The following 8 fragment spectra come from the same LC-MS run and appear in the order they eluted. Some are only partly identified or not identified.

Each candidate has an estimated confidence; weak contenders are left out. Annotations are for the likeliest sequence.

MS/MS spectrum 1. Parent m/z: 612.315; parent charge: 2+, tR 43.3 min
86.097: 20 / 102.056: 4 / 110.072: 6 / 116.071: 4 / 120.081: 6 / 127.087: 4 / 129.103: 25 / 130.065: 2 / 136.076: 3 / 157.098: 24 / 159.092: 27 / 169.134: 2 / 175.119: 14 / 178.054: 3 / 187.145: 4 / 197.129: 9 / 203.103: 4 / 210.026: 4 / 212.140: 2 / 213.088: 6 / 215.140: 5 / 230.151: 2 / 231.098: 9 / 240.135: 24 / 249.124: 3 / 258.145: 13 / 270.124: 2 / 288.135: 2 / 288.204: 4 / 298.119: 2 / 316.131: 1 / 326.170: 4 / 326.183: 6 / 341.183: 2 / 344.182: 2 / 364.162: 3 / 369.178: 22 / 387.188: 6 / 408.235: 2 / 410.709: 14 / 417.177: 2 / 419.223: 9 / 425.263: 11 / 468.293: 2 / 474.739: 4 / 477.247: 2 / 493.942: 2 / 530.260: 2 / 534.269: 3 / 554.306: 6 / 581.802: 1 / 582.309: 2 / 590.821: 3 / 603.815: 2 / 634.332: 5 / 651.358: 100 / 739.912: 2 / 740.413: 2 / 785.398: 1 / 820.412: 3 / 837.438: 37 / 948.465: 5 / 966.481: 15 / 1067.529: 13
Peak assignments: 86.097 -> imm(L/I), 102.056 -> imm(E), 110.072 -> imm(H), 129.103 -> a1+, 157.098 -> b1+, 159.092 -> imm(W), 175.119 -> y1+, 203.103 -> TE-CO internal, 213.088 -> TE-H2O internal, 230.151 -> a2+, 231.098 -> TE internal, 240.135 -> b2-H2O+, 258.145 -> b2+, 288.135 -> EW-CO internal, 288.204 -> y2+, 298.119 -> EW-H2O internal, 316.131 -> EW internal, 326.183 -> y5++, 364.162 -> PEH internal, 369.178 -> b3-H2O+, 387.188 -> b3+, 408.235 -> y3-NH3+, 410.709 -> y6-NH3++, 417.177 -> TEW internal, 419.223 -> y6++, 425.263 -> y3+, 474.739 -> y7-H2O++, 477.247 -> PEHI internal, 534.269 -> y8++, 554.306 -> y4+, 634.332 -> y5-NH3+, 651.358 -> y5+, 820.412 -> y6-NH3+, 837.438 -> y6+, 948.465 -> y7-H2O+, 966.481 -> y7+, 1067.529 -> y8+
Candidate: [Carbamyl]-LTEWPEHIR
Probability correct: 85%
Modified residues: carbamylation on the N-terminus | Share of listed intensity explained: 85% | Organism: Candidatus Nitrospira

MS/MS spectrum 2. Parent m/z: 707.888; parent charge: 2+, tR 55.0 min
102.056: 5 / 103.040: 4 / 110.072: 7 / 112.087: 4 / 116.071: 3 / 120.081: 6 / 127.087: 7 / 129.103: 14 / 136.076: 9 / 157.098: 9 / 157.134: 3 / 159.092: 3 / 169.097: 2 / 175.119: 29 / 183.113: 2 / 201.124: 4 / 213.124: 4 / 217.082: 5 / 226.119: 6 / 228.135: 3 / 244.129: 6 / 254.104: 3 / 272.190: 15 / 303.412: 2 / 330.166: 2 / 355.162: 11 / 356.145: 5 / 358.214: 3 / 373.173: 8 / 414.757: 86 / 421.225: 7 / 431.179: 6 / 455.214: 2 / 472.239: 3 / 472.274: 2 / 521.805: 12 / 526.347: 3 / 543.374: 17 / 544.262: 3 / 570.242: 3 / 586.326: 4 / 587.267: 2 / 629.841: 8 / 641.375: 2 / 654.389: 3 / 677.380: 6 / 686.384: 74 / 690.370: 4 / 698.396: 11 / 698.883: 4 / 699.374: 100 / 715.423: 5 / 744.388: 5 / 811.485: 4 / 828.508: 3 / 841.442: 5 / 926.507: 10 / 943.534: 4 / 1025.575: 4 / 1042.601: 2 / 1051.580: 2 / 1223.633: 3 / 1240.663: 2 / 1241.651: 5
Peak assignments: 102.056 -> imm(E), 112.087 -> imm(R-NH3), 129.103 -> a1+, 157.098 -> b1+, 175.119 -> y1+, 217.082 -> SE internal, 226.119 -> b2-H2O+, 244.129 -> b2+, 355.162 -> b3-H2O+, 358.214 -> y6++, 373.173 -> b3+, 414.757 -> y7++, 431.179 -> SEVD internal, 472.239 -> b4+, 472.274 -> y8++, 521.805 -> y9++, 526.347 -> y4-NH3+, 543.374 -> y4+, 586.326 -> y10++, 587.267 -> b5+, 629.841 -> y11++, 641.375 -> y5-NH3+, 698.396 -> y6-NH3+, 698.883 -> prec-H2O++, 699.374 -> prec-NH3++, 715.423 -> y6+, 811.485 -> y7-NH3+, 828.508 -> y7+, 926.507 -> y8-NH3+, 943.534 -> y8+, 1025.575 -> y9-NH3+, 1042.601 -> y9+, 1223.633 -> b11-NH3+, 1240.663 -> b11+, 1241.651 -> y11-NH3+
Candidate: [Carbamyl]-LSEVDIGDVLRR
Probability correct: 80%

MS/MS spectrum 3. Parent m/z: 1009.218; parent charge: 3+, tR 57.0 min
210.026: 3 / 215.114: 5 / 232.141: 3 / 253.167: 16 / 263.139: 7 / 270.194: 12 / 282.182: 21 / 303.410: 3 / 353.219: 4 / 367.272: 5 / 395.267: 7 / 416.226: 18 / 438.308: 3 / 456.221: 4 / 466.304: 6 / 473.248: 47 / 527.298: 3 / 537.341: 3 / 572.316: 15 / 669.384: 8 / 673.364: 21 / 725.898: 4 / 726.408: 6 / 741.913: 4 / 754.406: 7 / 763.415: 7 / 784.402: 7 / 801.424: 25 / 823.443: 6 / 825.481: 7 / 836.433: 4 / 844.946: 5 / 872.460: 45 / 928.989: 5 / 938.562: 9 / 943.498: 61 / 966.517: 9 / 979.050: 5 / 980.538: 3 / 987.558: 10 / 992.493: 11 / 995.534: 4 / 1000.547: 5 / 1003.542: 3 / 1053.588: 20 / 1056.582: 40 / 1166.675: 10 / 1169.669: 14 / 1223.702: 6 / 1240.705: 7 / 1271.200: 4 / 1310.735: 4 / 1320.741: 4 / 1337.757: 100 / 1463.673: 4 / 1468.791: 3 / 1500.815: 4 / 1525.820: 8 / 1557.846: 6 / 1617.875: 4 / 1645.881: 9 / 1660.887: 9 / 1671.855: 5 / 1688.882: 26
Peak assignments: 215.114 -> y2-NH3+, 232.141 -> y2+, 253.167 -> b2-NH3+, 270.194 -> b2+, 282.182 -> PAL internal, 395.267 -> PALL internal, 416.226 -> y4+, 456.221 -> y5-NH3+, 466.304 -> PALLA internal, 473.248 -> y5+, 527.298 -> b9++, 537.341 -> PALLAA internal, 572.316 -> y6+, 669.384 -> y14++, 673.364 -> y7+, 725.898 -> b14-H2O++, 726.408 -> b6+, 741.913 -> y15-H2O++, 754.406 -> b15-H2O++, 763.415 -> b15++, 784.402 -> y8-NH3+, 801.424 -> y8+, 825.481 -> b7+, 836.433 -> b16-NH3++, 844.946 -> b16++, 872.460 -> y9+, 928.989 -> b18++, 938.562 -> b8+, 943.498 -> y10+, 1003.542 -> prec-NH3+++, 1053.588 -> b9+, 1056.582 -> y11+, 1166.675 -> b10+, 1169.669 -> y12+, 1223.702 -> b11+, 1240.705 -> y13+, 1310.735 -> b12+, 1320.741 -> y14-NH3+, 1337.757 -> y14+, 1468.791 -> b14+, 1500.815 -> y15+, 1525.820 -> b15+, 1557.846 -> y16+, 1660.887 -> a16+, 1671.855 -> b16-NH3+, 1688.882 -> b16+
Candidate: LRPGMK[Carbamyl]VLDLGSGTGYPALLAAQTVGPSGR
Probability correct: 90%
Modified residues: carbamylation on K6 | Share of listed intensity explained: 87% | Organism: Candidatus Nitrospira

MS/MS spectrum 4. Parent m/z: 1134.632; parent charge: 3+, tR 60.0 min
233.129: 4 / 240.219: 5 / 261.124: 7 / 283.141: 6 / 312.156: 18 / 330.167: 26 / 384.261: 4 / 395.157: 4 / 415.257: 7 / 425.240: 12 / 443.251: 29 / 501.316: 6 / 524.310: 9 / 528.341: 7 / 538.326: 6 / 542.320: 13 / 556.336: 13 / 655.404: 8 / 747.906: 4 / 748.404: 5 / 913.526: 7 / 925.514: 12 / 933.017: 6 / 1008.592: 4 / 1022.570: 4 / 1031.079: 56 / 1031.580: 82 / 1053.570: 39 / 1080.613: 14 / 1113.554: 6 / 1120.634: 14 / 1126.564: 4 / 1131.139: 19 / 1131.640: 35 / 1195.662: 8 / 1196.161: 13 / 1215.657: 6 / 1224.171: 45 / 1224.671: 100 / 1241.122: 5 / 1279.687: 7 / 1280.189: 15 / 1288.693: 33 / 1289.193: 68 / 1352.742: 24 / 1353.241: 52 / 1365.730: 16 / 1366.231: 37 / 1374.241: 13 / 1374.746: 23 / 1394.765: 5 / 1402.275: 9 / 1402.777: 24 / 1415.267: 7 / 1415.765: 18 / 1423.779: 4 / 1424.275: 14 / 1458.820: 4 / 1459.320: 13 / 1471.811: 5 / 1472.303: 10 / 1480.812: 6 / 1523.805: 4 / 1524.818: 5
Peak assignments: 312.156 -> b3-H2O+, 330.167 -> b3+, 384.261 -> LVK[Carbamyl] internal, 415.257 -> a4+, 425.240 -> b4-H2O+, 443.251 -> b4+, 501.316 -> y4+, 528.341 -> a5+, 538.326 -> b5-H2O+, 556.336 -> b5+, 655.404 -> b6+, 747.906 -> y14++, 748.404 -> y14++ iso1, 925.514 -> y8+, 933.017 -> y18++, 1022.570 -> y20-NH3++, 1031.079 -> y20++, 1031.580 -> y20++ iso1, 1053.570 -> y10+, 1080.613 -> y21++, 1131.139 -> y22++, 1131.640 -> y22++ iso1, 1195.662 -> y23++, 1196.161 -> y23++ iso1, 1215.657 -> y24-NH3++, 1224.171 -> y24++, 1224.671 -> y24++ iso1, 1279.687 -> y25-H2O++, 1280.189 -> y25-NH3++, 1288.693 -> y25++, 1289.193 -> y25++ iso1, 1365.730 -> y26-NH3++, 1366.231 -> y26-NH3++ iso1, 1374.241 -> y26++, 1374.746 -> y26++ iso1, 1415.267 -> y27-NH3++, 1415.765 -> y27-NH3++ iso1, 1423.779 -> y27++, 1471.811 -> y28-NH3++, 1472.303 -> y28-NH3++ iso1
Candidate: LSEILVK[Carbamyl]EGETVPVGTVLGRIDGAPPTEVINR
Probability correct: 40%

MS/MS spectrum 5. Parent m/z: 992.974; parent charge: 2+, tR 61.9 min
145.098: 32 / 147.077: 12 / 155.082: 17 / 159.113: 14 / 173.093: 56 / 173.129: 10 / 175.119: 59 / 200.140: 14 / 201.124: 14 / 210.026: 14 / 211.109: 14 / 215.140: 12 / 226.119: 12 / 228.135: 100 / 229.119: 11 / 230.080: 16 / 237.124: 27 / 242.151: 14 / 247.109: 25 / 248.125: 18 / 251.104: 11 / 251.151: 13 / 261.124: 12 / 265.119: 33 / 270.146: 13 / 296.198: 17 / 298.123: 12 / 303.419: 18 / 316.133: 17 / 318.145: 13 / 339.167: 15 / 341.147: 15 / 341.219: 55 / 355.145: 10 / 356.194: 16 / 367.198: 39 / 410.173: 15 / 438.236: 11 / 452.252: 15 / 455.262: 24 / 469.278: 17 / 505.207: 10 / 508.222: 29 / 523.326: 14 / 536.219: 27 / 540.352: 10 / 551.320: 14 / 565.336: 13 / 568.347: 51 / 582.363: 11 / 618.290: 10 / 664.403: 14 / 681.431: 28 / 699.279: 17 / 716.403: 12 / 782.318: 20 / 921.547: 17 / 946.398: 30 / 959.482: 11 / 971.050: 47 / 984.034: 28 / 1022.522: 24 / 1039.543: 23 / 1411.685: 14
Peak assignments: 147.077 -> y2+, 200.140 -> a2+, 211.109 -> b2-NH3+, 228.135 -> b2+, 248.125 -> y3+, 298.123 -> PMS-H2O internal, 316.133 -> PMS internal, 341.219 -> b3+, 356.194 -> QLN internal, 438.236 -> b4-NH3+, 455.262 -> b4+, 469.278 -> QLNL internal, 536.219 -> PMSGY internal, 540.352 -> a5+, 551.320 -> b5-NH3+, 568.347 -> b5+, 664.403 -> b6-NH3+, 681.431 -> b6+, 699.279 -> PMSGYY internal, 946.398 -> y9+, 1022.522 -> b9-NH3+, 1039.543 -> b9+, 1411.685 -> b13+
Candidate: VQLNLLNDEPMSGYYTAG
Probability correct: 99%
Modified residues: none | Share of listed intensity explained: 41% | Organism: Candidatus Nitrospira

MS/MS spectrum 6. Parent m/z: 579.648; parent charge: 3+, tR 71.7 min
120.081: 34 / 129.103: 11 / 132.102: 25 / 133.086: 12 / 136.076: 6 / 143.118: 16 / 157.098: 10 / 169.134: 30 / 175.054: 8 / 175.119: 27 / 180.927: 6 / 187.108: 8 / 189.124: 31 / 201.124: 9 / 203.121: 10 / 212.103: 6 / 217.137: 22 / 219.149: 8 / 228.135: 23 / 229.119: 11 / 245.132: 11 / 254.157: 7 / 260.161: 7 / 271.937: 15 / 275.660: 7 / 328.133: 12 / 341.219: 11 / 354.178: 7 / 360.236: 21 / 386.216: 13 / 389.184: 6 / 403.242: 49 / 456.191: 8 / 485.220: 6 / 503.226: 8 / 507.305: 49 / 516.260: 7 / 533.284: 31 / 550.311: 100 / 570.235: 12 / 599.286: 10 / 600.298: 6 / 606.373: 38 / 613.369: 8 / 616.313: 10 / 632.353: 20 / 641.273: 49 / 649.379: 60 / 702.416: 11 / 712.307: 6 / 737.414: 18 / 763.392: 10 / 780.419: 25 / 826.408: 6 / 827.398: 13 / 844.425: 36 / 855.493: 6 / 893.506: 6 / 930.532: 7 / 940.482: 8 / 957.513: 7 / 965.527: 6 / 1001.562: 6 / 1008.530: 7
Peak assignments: 120.081 -> imm(F), 175.119 -> y1+, 201.124 -> SL internal, 217.137 -> a2+, 229.119 -> LD internal, 245.132 -> b2+, 275.660 -> y4++, 386.216 -> y3-NH3+, 403.242 -> y3+, 485.220 -> b5-H2O+, 503.226 -> b5+, 533.284 -> y4-NH3+, 550.311 -> y4+, 599.286 -> b6-NH3+, 616.313 -> b6+, 632.353 -> y5-NH3+, 649.379 -> y5+, 763.392 -> y6-NH3+, 780.419 -> y6+, 826.408 -> b8-H2O+, 827.398 -> b8-NH3+, 844.425 -> b8+, 893.506 -> y7+, 940.482 -> b9-NH3+, 957.513 -> b9+, 1008.530 -> y8+
Candidate: LMGNSLLDLMVFGK[Carbamyl]R
Probability correct: 90%
Modified residues: carbamylation on K14 | Share of listed intensity explained: 51% | Organism: Candidatus Nitrospira

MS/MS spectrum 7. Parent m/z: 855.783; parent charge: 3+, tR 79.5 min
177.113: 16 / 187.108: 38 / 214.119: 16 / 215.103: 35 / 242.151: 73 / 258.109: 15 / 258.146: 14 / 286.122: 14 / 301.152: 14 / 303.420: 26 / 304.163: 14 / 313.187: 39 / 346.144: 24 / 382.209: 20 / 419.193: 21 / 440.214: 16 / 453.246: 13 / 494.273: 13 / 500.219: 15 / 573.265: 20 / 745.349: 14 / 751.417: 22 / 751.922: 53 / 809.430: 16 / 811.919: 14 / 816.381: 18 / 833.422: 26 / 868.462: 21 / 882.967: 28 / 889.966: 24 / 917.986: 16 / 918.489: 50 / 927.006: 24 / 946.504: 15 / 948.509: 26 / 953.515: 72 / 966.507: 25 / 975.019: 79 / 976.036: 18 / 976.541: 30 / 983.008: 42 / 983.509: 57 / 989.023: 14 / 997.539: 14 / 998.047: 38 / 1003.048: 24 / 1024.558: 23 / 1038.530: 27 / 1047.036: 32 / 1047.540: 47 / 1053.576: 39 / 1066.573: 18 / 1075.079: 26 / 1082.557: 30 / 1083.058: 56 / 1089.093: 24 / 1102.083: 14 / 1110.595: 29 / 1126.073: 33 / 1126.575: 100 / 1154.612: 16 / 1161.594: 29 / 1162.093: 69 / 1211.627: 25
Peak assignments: nothing assigned
Candidate: no confident match

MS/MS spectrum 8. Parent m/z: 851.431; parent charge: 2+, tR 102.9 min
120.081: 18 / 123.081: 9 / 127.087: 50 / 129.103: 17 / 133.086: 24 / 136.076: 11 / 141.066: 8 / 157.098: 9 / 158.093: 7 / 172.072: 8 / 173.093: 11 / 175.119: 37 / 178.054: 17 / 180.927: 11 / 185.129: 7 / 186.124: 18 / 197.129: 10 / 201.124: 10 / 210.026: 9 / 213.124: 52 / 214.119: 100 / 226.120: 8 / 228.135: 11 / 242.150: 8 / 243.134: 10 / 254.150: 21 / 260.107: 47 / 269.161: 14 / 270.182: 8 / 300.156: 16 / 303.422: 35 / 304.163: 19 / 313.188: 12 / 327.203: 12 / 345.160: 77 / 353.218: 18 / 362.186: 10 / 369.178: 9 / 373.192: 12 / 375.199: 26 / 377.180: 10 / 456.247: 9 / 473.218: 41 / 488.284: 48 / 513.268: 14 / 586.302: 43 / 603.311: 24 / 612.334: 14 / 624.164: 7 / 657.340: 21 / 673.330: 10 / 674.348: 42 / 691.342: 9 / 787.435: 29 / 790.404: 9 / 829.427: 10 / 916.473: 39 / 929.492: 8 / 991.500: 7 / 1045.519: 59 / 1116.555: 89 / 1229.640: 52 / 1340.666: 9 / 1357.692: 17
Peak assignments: 158.093 -> y1-NH3+, 175.119 -> y1+, 185.129 -> LA internal, 186.124 -> a2+, 214.119 -> b2+, 242.150 -> QL internal, 243.134 -> EI internal, 260.107 -> MQ internal, 300.156 -> IAD internal, 304.163 -> y2+, 313.188 -> QLA internal, 345.160 -> b3+, 373.192 -> LMQ internal, 375.199 -> y3+, 473.218 -> b4+, 488.284 -> y4+, 586.302 -> b5+, 603.311 -> y5+, 657.340 -> b6+, 674.348 -> y6+, 787.435 -> y7+, 916.473 -> y8+, 1045.519 -> y9+, 1116.555 -> y10+, 1229.640 -> y11+, 1340.666 -> y12-NH3+, 1357.692 -> y12+
Candidate: [Carbamyl]-GLMQLAEEIADLAER
Probability correct: 90%
Modified residues: carbamylation on the N-terminus | Share of listed intensity explained: 63% | Organism: Candidatus Nitrospira

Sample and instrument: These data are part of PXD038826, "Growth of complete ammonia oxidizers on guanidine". The sample is from Candidatus Nitrospira inopinata. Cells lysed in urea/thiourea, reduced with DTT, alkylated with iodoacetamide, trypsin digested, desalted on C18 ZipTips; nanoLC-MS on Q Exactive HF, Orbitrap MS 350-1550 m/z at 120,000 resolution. Cleaved with trypsin. The instrument was Q Exactive HF, and the fragmentation method was HCD.